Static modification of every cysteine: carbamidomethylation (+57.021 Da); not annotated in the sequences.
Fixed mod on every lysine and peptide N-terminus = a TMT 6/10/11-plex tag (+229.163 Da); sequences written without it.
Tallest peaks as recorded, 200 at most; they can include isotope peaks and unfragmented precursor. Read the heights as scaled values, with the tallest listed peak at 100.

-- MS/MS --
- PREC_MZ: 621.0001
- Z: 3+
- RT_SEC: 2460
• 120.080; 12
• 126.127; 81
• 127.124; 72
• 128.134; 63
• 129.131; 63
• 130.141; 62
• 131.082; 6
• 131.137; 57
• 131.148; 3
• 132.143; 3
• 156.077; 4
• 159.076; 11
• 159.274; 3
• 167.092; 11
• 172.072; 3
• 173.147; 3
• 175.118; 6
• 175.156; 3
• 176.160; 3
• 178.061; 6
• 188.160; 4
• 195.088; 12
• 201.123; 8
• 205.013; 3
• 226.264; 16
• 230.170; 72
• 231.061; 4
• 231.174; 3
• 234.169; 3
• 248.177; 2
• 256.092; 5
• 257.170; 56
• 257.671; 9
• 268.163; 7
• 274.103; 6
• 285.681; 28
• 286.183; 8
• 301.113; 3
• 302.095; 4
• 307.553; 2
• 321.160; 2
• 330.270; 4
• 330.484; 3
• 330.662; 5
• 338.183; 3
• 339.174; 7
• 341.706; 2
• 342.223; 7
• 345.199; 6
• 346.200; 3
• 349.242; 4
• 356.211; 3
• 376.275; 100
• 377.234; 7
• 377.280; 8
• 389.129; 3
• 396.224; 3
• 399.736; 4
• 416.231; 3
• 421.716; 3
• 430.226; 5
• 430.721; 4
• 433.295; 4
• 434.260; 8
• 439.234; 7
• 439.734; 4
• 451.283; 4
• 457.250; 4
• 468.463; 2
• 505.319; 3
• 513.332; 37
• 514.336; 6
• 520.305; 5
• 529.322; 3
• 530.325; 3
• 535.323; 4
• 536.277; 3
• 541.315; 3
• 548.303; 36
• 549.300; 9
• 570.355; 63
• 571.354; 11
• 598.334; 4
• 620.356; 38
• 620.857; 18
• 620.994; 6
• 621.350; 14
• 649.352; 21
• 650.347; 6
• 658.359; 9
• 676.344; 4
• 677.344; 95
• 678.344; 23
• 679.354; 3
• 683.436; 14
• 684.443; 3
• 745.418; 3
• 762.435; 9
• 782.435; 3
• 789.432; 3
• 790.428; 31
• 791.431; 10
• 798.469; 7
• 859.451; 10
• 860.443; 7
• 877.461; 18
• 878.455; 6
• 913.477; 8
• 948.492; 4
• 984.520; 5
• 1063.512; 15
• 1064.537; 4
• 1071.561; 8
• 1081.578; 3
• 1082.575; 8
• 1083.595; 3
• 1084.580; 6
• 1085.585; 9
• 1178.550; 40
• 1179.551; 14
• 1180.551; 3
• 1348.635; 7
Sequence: FGNELSADDLGHK 99%
PTMs: only the fixed ones; Formula: C76[13C]8H131N19[15N]2O26; Monoisotopic mass: 1859.9783 Da; Intensity explained: 80%; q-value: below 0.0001; Protein match: 1-phosphatidylinositol 4,5-bisphosphate phosphodiesterase beta-4 (PLCB4, Q15147); Organism: Homo sapiens; Measured neutral mass: 1859.978 Da; Residues the ladder does not order: none
Fragment ions: y1 +K = 376.275; y2 +H = 513.332; y2²⁺ = 257.170; y3 +G = 570.355; y3²⁺ = 285.681; y4 +L = 683.436; y4²⁺ = 342.223; y5 +D = 798.469; y5²⁺ = 399.736; y6²⁺ +D = 457.250; y7 +A = 984.520; y8 +S = 1071.561; y8²⁺ = 536.277; b1 +F = 377.234; b2 +G = 434.260; b3 +N = 548.303; b4 +E = 677.344; b5 +L = 790.428; b6 +S = 877.461; b7 +A = 948.492; b8 +D = 1063.512; b9 +D = 1178.550; b6-H2O = 859.451; b6-NH3 = 860.443; a1 = 349.242; a3 = 520.305; a4 = 649.352; a5 = 762.435; precursor³⁺ = 620.994; int SA-CO = 131.082; int SA = 159.076; int GH-CO = 167.092; int GN = 172.072; int GH = 195.088; int LS = 201.123; int DD = 231.061; int SAD-H2O = 256.092; int SAD = 274.103; int GNE = 301.113; int ADD = 302.095; int SADD = 389.129; immonium F = 120.080; whole tag = 230.170; reporter ion = 126.127; reporter ion = 127.124; reporter ion = 128.134; reporter ion = 129.131; reporter ion = 130.141; reporter ion = 131.137; reporter ion = 131.148; whole tag+i = 231.174; y2²⁺+i = 257.671; y3²⁺+i = 286.183; y1+i = 377.280; y2+i = 514.336; y3+i = 571.354; b4+i = 678.344; y4+i = 684.443; b5+i = 791.431; b9+i = 1179.551; b9+2i = 1180.551

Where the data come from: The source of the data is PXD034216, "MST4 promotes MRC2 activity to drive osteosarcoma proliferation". Organism(s): Homo sapiens. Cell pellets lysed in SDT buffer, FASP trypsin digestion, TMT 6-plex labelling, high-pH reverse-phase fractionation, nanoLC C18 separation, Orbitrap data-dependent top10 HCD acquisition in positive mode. Recorded for this sample: strain: SaOS-2; material: osteosarcoma cells; tmt mix: MST4 overexpression and empty vector control, three replicates each. Digestion was done with trypsin. Instrument = Orbitrap Fusion; fragmentation = HCD.